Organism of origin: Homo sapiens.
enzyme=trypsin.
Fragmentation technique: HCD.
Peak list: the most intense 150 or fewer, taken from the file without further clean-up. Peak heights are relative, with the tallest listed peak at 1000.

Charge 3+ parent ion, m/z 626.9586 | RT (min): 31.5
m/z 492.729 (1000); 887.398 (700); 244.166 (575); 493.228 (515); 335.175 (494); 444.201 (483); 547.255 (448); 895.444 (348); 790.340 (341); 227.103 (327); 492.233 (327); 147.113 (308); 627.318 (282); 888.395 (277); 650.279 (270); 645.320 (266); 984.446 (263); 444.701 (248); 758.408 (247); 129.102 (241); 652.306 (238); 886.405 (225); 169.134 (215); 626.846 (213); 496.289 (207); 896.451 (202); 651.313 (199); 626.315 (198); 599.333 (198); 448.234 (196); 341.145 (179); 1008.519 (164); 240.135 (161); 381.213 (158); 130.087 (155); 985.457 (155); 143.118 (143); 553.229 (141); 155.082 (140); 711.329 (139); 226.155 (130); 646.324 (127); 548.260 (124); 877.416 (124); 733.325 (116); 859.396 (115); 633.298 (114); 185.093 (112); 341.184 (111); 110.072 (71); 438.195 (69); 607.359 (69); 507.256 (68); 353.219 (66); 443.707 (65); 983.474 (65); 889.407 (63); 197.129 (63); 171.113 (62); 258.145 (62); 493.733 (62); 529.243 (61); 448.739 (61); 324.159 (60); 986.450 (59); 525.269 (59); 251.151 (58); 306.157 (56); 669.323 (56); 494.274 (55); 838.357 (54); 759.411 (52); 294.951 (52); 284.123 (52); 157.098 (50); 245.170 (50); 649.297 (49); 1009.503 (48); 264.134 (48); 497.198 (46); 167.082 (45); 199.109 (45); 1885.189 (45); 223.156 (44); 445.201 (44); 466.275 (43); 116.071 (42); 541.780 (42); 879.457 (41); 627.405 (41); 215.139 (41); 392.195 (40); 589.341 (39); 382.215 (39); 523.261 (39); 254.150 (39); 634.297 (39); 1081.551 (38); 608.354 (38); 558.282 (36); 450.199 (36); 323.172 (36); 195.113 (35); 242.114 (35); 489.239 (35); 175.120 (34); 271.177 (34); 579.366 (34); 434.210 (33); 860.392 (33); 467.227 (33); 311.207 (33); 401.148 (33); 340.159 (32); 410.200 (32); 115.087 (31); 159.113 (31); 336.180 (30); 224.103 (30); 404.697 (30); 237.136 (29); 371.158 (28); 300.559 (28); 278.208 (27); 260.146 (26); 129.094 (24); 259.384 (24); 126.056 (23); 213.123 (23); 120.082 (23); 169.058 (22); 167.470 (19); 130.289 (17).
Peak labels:
129.102  y1-H2O
130.087  y1-NH3
147.113  y1
155.082  int(GP)
157.098  a2
167.082  b2-H2O
169.134  int(PV-CO)
185.093  b2
195.113  int(PP)
197.129  int(PV)
199.109  int(PE-CO)
224.103  int(SGP-H2O)
227.103  int(PE)
242.114  int(SGP)
254.150  a3
260.146  y2-H2O
264.134  b3-H2O
284.123  int(GPE)
324.159  int(PEP)
335.175  y3
336.180  y3 M+1
341.145  int(PGGQ[Deamidated])
341.184  int(SPVG)
353.219  a4
371.158  int(SGPE)
381.213  b4
382.215  b4 M+1
401.148  int(PDGM)
444.201  y9(2+)
444.701  y9(2+) M+1
445.201  y9(2+) M+2
450.199  y4
492.729  y10(2+)
493.228  y10(2+) M+1
493.733  y10(2+) M+2
507.256  b6-H2O
525.269  b6
529.243  y5-H2O
547.255  y5
548.260  y5 M+1
553.229  int(PGGQ[Deamidated]PD)
651.313  b8-H2O
669.323  b8
733.325  y7
790.340  y8
877.416  b10-H2O
887.398  y9
888.395  y9 M+1
984.446  y10
985.457  y10 M+1
Candidate: PSPVGSSGPEPPGGQ[Deamidated]PDGMK
Reliability: secure, 99%
Modifications: deamidation on Q15 | Molecular formula: C79H123N21O30S | Theoretical neutral mass: 1877.8465 Da | Intensity explained: 53% | Bonds covered: 12 of 19 | Protein: CUGBP Elav-like family member 5 (CELF5, Q8N6W0) | Residues: 21-40 | Protein's organism: Homo sapiens | Neutral mass: 1877.854 Da | Order not shown by the fragments: P1-S2, P3-V4, G5-S6, S7-G8, P9-E10, G14-Q15, G18-M19